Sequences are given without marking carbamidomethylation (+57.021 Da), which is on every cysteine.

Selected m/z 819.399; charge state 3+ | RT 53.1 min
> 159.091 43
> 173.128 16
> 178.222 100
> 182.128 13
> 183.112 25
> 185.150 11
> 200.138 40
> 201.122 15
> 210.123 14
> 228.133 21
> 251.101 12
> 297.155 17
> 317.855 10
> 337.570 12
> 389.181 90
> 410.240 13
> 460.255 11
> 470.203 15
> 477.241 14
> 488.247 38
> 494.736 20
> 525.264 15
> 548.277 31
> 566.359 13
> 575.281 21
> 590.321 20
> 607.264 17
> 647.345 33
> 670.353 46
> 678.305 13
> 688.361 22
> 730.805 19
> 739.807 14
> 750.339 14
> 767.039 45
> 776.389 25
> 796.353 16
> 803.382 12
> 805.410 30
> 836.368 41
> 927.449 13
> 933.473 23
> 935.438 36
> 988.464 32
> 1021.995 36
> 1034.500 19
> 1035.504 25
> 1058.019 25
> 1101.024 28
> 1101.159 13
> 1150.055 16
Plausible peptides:
* SAPSAGGFIDRYVFPDGELTGSGR 90%
Modified residues: none; Calculated mass: 2455.1768 Da; Bonds covered: 6 of 23; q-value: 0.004; Protein: Cyclopropane fatty-acyl-phospholipid synthase (MSMEI_6119, I7FML1); Location: 319-342; Neutral mass: 2455.175 Da; Order taken from the database: S1-P3, S4-A5, G6-F14, P15-D16, G17-E18, T20-R24
Peak annotations: 228.133 = a3+, 477.241 = y5+, 494.736 = y10++, 590.321 = y6+, 776.389 = y8+, 988.464 = y10+, 1021.995 = y19++, 1101.024 = y21++

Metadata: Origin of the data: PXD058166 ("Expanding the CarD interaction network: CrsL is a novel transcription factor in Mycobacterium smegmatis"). Sample: Mycolicibacterium smegmatis. Recorded for this sample: material: cells; genotype: ApeB-FLAG; treatment: anhydrotetracycline induction; dose: 10 ng/mL anhydrotetracycline; time: stationary phase (24 h); medium: Middlebrook 7H9 with 0.2% glycerol and 0.05% Tween 80; extract: anti-FLAG immunoprecipitation eluate. The peptides come from proteins digested with trypsin. Fragment spectra were generated by HCD and measured on Orbitrap Fusion Lumos.